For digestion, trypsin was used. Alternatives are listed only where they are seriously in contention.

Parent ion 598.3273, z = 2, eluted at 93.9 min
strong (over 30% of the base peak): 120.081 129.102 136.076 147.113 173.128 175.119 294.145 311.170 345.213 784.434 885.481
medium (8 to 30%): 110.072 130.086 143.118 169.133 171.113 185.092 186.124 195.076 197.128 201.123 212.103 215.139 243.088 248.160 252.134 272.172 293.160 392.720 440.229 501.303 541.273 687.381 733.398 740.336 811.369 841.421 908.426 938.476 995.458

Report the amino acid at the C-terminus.
Lysine [K].

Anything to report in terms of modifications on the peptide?
No, none.

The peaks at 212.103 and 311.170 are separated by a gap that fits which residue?
The gap comes to 99.067. The residue that fits is valine (V), residue mass 99.068.

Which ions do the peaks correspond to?
129.10: y1-H2O; 130.09: y1-NH3; 147.11: y1; 169.13: internal-PV-CO; 173.13: internal-VT-CO; 195.08: b2-NH3; 197.13: internal-PV; 201.12: internal-VT; 212.10: b2; 248.16: y2; 293.16: b3-H2O; 294.15: b3-NH3; 311.17: b3; 345.21: y3; 392.72: y7²⁺; 440.23: internal-PWGV; 501.30: y5; 687.38: y6; 784.43: y7; 885.48: y8

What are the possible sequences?
NPVTPWGVPTK
Confidence: very strong

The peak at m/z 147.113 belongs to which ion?
The peak at m/z 147.113 is y1: the last residue (K), charge 1+.

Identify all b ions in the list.
b2 and b3.

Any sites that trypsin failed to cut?
None.

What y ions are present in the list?
y1, y2, y3, y5, y6, y7 and y8.